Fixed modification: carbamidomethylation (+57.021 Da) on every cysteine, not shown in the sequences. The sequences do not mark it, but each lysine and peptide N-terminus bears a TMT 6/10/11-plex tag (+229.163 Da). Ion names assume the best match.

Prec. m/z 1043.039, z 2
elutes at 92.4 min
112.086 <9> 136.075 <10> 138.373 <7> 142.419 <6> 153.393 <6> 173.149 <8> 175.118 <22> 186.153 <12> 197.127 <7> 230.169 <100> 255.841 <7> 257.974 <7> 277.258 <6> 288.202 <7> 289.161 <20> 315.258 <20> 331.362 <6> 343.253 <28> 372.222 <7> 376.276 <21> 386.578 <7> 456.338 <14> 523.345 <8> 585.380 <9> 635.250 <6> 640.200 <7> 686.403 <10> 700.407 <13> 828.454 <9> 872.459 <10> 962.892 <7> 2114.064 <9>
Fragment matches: 175.118 (y_1+); 289.161 (y_2+); 828.454 (y_7+); 343.253 (b_1+); 456.338 (b_2+); 585.380 (b_3+); 700.407 (b_4+); 872.459 (b_6+); 315.258 (a_1+); 112.086 (imm R-NH3); 230.169 (intact tag)
Call: IIEDGDGAGAETPVIENR (0.90)
Modifications: only the fixed ones
Chemical formula: C85[13C]4H146N23[15N]O33
Monoisotopic mass: 2084.0589 Da
Source protein: Isoform 5 of Pericentriolar material 1 protein (PCM1, Q15154-5)
Species: Homo sapiens
Precursor neutral mass: 2084.063 Da

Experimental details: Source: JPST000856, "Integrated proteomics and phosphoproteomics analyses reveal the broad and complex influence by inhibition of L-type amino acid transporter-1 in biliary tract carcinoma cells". The biological source of the sample is Homo sapiens. Four biliary tract cancer cell lines were treated with the LAT1-specific inhibitor JPH203 to examine changes in protein expression and phosphorylation signalling. Treated and control samples of each cell line were labelled with tandem mass tags and analysed as whole proteome and as IMAC-enriched phosphoproteome, each labelled set split into several fractions. Conditions of this sample: strain: KKU-055; material: biliary tract cancer cells; extract: whole proteome. The peptides result from digestion with trypsin. Spectrometer: Q Exactive.